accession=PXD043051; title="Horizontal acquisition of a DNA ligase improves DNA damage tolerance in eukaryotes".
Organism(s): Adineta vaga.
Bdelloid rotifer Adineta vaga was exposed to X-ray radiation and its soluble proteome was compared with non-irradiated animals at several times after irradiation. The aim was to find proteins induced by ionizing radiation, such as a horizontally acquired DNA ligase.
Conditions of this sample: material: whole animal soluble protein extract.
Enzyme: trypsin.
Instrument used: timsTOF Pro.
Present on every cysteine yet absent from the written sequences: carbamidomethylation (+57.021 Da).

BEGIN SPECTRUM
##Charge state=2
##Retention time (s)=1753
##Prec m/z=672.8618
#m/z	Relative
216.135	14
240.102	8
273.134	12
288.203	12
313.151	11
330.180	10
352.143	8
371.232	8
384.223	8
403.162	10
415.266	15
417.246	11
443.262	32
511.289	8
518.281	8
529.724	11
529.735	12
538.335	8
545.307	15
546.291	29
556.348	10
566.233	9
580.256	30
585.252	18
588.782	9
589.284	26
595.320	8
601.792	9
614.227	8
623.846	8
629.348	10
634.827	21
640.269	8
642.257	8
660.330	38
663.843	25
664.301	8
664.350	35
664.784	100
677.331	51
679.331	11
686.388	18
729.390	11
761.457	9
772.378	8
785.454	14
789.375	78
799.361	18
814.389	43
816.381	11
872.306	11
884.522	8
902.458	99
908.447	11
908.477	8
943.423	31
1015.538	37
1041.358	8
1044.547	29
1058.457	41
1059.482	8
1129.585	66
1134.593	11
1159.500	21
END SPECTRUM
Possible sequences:
1. SKNILEDEQLR (0.99)
PTMs: none
Theoretical neutral mass: 1343.7045 Da
Mass error: +3.4 ppm
Share of listed intensity explained: 38%
Measured neutral mass: 1343.709 Da
Order taken from the database: E8-Q9, L10-R11
Fragment matches:
m/z 216.135: b2
m/z 288.203: y2
m/z 313.151: b3-17
m/z 330.180: b3
m/z 415.266: a4
m/z 443.262: b4
m/z 538.335: b5-18
m/z 545.307: y4
m/z 556.348: b5
m/z 629.348: y10^2
m/z 660.330: y5
m/z 664.350: precursor-17^2
m/z 789.375: y6
m/z 902.458: y7
m/z 1015.538: y8
m/z 1129.585: y9
Further peaks fit a co-eluting peptide: HYCVVESPVVR (2+), giving y6 686.388, y7 785.454, y8 884.522, y9 1044.547